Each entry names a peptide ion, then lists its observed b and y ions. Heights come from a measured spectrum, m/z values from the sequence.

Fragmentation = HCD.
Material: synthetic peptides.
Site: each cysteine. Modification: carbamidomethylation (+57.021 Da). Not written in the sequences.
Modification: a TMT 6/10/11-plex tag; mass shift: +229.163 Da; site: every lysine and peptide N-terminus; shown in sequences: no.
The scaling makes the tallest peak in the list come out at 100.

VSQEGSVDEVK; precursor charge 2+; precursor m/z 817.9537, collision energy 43
<329.239, 100> [b1]
<376.276, 61> [y1]
<416.271, 62> [b2]
<475.344, 27> [y2]
<544.329, 32> [b3]
<604.387, 21> [y3]
<673.372, 27> [b4]
<719.414, 10> [y4]
<730.393, 24> [b5]
<817.425, 18> [b6]
<916.494, 4> [b7]
<962.536, 4> [y7]
<1031.521, 13> [b8]
<1160.563, 3> [b9]

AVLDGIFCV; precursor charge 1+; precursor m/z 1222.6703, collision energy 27
<278.117, 2> [y2]
<301.207, 11> [b1]
<400.276, 27> [b2]
<425.185, 4> [y3]
<513.360, 25> [b3]
<628.387, 100> [b4]
<685.408, 28> [b5]
<798.492, 77> [b6]
<823.402, 4> [y7]
<922.470, 3> [y8]
<945.561, 44> [b7]
<1105.591, 21> [b8]

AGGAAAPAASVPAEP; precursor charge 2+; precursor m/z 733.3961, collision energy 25
<116.071, 4> [y1]
<245.113, 5> [y2]
<316.150, 3> [y3]
<413.203, 80> [y4]
<557.324, 3> [b5]
<628.362, 29> [b6]
<796.451, 3> [b8]
<867.489, 6> [b9]
<954.521, 14> [b10]
<1053.589, 100> [b11]
<1221.679, 5> [b13]

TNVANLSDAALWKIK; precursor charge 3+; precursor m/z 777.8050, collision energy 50
<331.218, 40> [b1]
<376.276, 45> [y1]
<423.812, 1> [y3++]
<445.261, 100> [b2]
<489.360, 25> [y2]
<516.852, 2> [y4++]
<544.329, 77> [b3]
<615.366, 55> [b4]
<729.409, 68> [b5]
<842.493, 9> [b6]
<846.618, 7> [y3]
<929.525, 4> [b7]
<1032.697, 4> [y4]
<1044.552, 23> [b8]
<1115.589, 9> [b9]
<1145.781, 1> [y5]
<1186.627, 6> [b10]